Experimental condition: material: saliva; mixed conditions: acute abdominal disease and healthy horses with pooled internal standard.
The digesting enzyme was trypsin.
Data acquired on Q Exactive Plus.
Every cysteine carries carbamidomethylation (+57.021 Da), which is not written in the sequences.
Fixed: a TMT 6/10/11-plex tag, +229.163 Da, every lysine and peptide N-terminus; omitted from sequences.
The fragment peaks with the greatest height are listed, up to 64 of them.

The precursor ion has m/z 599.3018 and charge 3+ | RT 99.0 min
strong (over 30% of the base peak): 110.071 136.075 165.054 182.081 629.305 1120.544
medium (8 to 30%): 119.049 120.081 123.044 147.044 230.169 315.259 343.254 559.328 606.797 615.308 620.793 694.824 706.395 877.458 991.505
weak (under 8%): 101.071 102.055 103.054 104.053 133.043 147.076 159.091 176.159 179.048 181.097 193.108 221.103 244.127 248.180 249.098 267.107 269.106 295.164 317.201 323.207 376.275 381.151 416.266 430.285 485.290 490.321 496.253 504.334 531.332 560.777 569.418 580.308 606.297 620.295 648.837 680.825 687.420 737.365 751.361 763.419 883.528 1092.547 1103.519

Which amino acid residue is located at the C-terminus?
Tyrosine (Y).

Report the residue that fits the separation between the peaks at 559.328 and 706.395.
The gap comes to 147.067. The residue that fits is phenylalanine (F), residue mass 147.068.

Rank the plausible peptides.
{"ISEFGNNEHMILY": 0.99}

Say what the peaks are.
imm(E) at 102.06, imm(M) at 104.05, imm(H) at 110.07, imm(F) at 120.08, imm(Y) at 136.08, y1 at 182.08, whole tag at 230.17, int EH-H2O at 249.10, int EH at 267.11, int HM at 269.11, y2 at 295.16, a1 at 315.26, b1 at 343.25, int NEH at 381.15, b2 at 430.29, a3 at 531.33, b3 at 559.33, b9-H2O 2+ at 620.30, b9-NH3 2+ at 620.79, b9 2+ at 629.31, b10 2+ at 694.82, b4 at 706.40, b11 2+ at 751.36, b5 at 763.42, b6 at 877.46, b7 at 991.51, a8 at 1092.55, b8-NH3 at 1103.52, b8 at 1120.54

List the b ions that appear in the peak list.
b1, b2, b3, b4, b5, b6, b7, b8, b9, b10 and b11.